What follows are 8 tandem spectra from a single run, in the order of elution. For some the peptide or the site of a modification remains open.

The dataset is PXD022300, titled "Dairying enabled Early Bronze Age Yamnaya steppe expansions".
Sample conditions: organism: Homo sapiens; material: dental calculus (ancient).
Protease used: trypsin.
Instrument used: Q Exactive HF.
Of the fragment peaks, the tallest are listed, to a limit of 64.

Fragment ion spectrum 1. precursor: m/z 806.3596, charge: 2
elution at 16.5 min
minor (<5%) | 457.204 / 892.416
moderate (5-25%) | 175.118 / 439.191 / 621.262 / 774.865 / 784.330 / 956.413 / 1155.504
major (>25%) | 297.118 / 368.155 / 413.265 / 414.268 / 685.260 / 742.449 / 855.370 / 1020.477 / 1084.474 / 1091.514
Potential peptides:
1) EANAAAQTAVSM[+15.9949]RM[+15.9949]E (confidence 90%)
Theoretical neutral mass: 1610.7029 Da
Annotation:
685.260  y5
784.330  y6
855.370  y7
956.413  y8
1084.474  y9
1155.504  y10
457.204  b5
621.262  y5-CH4SO
892.416  y8-CH4SO
1020.477  y9-CH4SO
1091.514  y10-CH4SO
297.118  b3-H2O
368.155  b4-H2O
439.191  b5-H2O

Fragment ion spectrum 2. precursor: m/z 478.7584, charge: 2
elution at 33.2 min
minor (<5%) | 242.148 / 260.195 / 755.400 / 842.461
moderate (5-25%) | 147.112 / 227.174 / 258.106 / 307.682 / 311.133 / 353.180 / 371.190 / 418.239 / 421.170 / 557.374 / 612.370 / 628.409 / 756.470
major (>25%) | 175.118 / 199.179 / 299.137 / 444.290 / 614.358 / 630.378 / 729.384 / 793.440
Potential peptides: unidentified

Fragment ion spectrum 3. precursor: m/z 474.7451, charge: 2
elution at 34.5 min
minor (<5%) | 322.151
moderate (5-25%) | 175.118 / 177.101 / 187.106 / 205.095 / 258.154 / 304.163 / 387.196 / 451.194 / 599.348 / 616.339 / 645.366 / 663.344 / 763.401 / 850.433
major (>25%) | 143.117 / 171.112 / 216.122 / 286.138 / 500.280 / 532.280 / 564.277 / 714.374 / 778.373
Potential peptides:
1) GIDVLEM[+15.9949]R (confidence 98%)
Theoretical neutral mass: 947.4746 Da
Annotation:
175.118  y1
322.151  y2
451.194  y3
564.277  y4
663.344  y5
778.373  y6
171.112  b2
286.138  b3
258.154  y2-CH4SO
387.196  y3-CH4SO
500.280  y4-CH4SO
599.348  y5-CH4SO
714.374  y6-CH4SO
143.117  a2

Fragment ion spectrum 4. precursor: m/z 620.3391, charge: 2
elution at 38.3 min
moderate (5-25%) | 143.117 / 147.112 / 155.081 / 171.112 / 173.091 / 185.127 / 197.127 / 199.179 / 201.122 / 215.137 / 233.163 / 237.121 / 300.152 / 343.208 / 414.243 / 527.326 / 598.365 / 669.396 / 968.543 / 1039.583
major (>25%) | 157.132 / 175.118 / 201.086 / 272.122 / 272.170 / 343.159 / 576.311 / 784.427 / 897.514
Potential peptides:
1) AEAAIDAALAPAR (confidence 99%)
Theoretical neutral mass: 1238.6619 Da
Annotation:
175.118  y1
343.208  y3
414.243  y4
527.326  y5
598.365  y6
669.396  y7
784.427  y8
897.514  y9
968.543  y10
1039.583  y11
201.086  b2
272.122  b3
343.159  b4
173.091  a2
157.132  int. AI-CO
185.127  int. AI
300.152  int. AID

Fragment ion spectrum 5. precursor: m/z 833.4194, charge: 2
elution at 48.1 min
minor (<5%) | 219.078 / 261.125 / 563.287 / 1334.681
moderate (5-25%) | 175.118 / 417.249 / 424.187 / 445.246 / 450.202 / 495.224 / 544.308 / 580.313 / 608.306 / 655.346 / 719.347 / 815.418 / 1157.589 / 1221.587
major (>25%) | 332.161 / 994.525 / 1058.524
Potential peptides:
1) LAM[+15.9949]LYPEIPAM[+15.9949]QTR (confidence 90%)
Theoretical neutral mass: 1664.8266 Da
Annotation:
175.118  y1
719.347  y6
1058.524  y9
1221.587  y10
1334.681  y11
332.161  b3
445.246  b4
608.306  b5
655.346  y6-CH4SO
994.525  y9-CH4SO
1157.589  y10-CH4SO
544.308  b5-CH4SO
417.249  a4
580.313  a5
219.078  int. AM[+15.9949]
261.125  int. M[+15.9949]L
424.187  int. M[+15.9949]LY
495.224  int. AM[+15.9949]LY

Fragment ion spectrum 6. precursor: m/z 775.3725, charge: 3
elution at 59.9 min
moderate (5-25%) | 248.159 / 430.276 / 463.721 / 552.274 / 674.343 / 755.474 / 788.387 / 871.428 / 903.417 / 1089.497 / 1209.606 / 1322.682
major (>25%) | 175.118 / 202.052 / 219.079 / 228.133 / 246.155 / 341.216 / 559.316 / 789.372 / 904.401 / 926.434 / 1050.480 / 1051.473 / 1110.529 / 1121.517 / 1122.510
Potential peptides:
1) AM[+15.9949]PASPGAAVGYIAFDNNEAVSR (confidence 90%)
Theoretical neutral mass: 2323.0903 Da
Annotation:
175.118  y1
904.401  y8
1051.473  y9
1122.510  y10
219.079  b2
926.434  b11
1089.497  b12
228.133  int. AVG

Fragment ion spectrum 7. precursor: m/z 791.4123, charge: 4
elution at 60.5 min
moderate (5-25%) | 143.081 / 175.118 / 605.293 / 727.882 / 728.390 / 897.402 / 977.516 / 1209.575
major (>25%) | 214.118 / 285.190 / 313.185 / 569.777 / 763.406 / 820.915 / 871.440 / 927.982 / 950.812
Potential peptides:
1) VAFSNQQSYIAAISARFVQLQHGDIDKR (confidence 60%)
Annotation:
175.118  y1
728.390  y12++
927.982  b17++
977.516  b18++

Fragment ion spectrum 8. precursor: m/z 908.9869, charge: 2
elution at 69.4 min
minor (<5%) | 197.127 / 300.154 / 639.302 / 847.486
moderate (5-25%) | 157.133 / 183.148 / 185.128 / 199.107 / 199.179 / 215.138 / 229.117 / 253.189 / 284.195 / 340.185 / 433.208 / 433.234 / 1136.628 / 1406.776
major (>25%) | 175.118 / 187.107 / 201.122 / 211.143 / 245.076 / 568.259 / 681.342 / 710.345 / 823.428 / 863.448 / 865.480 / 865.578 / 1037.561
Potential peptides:
1) [-17.0265]-QLVDELVTLLAYEATR (confidence 90%)
Theoretical neutral mass: 1815.9618 Da
Annotation:
175.118  y1
639.302  y5
710.345  y6
823.428  y7
1037.561  y9
1136.628  y10
568.259  b5
681.342  b6
863.448  b8-H2O
197.127  a2
157.133  int. LA-CO
185.128  int. LA
201.122  int. VT
215.138  int. TL
245.076  int. DE